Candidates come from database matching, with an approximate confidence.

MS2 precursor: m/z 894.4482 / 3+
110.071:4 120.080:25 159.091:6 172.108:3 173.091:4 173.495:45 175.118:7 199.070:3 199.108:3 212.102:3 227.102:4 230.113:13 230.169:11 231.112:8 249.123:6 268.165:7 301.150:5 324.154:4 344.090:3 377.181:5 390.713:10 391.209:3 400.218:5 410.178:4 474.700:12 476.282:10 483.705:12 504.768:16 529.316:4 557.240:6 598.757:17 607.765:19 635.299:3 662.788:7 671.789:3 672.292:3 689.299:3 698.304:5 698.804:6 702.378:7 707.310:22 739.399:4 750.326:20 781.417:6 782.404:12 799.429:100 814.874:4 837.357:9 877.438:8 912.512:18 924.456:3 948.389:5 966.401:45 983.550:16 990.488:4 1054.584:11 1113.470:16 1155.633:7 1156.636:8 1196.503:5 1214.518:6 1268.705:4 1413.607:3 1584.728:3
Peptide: [TMT6plex]-ASC[Carbamidomethyl]SDSEFTQALTAALPPESLTR
Certainty: firm, 99%
Formula: C111[13C]4H186N29[15N]O41S; Calculated monoisotopic mass: 2680.3217 Da; Precursor mass error: +0.4 ppm; Matched intensity: 62%; Measured neutral mass: 2680.323 Da
Labelled peaks: 120.08 = F immonium | 173.09 = TA internal | 175.12 = y1 | 199.11 = PE-CO internal | 212.10 = TQ-H2O internal | 227.10 = PE internal | 230.11 = TQ internal | 230.17 = intact tag | 231.11 = FT-H2O internal | 249.12 = FT internal | 301.15 = TQA internal | 324.15 = PPE internal | 377.18 = FTQ internal | 391.21 = y7-H2O++ | 400.22 = y7++ | 476.28 = y4 | 635.30 = b4 | 702.38 = y6 | 750.33 = b5 | 781.42 = y7-H2O | 782.40 = y7-NH3 | 799.43 = y7 | 837.36 = b6 | 912.51 = y8 | 948.39 = b7-H2O | 966.40 = b7 | 983.55 = y9 | 1054.58 = y10 | 1113.47 = b8 | 1155.63 = y11 | 1156.64 = y11 M+1 | 1196.50 = b9-H2O | 1214.52 = b9 | 1413.61 = b11

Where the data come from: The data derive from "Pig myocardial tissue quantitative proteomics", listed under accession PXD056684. The sample was sourced from Sus scrofa domesticus. Sample conditions: strain: Large White; material: myocardial tissue. Protease used: trypsin. Run on Orbitrap Fusion, fragmented with HCD.